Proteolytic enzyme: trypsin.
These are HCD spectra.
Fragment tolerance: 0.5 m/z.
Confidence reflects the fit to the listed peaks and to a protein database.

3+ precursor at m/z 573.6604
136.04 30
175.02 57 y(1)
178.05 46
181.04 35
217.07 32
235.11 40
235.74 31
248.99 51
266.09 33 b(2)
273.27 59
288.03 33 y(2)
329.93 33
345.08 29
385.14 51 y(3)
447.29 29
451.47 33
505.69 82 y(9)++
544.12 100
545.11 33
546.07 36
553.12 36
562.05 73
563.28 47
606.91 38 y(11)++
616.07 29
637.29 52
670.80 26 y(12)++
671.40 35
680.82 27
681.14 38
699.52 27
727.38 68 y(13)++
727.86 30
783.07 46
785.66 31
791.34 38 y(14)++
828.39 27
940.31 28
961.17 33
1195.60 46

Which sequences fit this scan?
HQLQSDGSLVIRPLR
Confidence: 99%
Other possibilities: -

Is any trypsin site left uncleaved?
None.

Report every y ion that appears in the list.
y1, y2, y3, y9, y11, y12, y13 and y14.